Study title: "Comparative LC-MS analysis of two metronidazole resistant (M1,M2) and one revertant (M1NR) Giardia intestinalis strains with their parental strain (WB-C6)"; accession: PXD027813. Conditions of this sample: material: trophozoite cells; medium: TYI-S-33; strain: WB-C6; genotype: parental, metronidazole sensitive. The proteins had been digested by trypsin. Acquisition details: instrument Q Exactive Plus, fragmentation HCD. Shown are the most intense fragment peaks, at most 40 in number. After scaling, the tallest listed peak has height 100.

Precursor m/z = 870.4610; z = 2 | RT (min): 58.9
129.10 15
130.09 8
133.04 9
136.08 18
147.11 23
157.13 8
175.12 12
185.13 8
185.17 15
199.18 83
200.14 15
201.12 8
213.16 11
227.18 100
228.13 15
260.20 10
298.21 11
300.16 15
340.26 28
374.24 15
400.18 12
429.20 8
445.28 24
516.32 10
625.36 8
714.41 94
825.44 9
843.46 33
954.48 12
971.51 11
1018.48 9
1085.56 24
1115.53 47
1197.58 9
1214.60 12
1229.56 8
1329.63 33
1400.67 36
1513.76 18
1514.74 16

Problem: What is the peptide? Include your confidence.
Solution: IILADENQEPTAANLK
ID confidence: very strong, 99%

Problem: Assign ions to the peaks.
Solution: {"129.10": "y1-H2O", "130.09": "y1-NH3", "147.11": "y1", "157.13": "int LA-CO", "185.13": "int LA", "199.18": "a2", "200.14": "int NL-CO", "227.18": "b2", "228.13": "int NL", "260.20": "y2", "298.21": "int ILA", "300.16": "int LAD", "340.26": "b3", "374.24": "y3", "429.20": "int LADE", "445.28": "y4", "516.32": "y5", "714.41": "y7", "825.44": "y8-H2O", "843.46": "y8", "954.48": "y9-NH3", "971.51": "y9", "1085.56": "y10", "1197.58": "y11-NH3", "1214.60": "y11", "1329.63": "y12", "1400.67": "y13", "1513.76": "y14"}

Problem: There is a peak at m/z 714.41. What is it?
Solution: It is y7 at m/z 714.41: the last 7 residues (PTAANLK), charge 1+.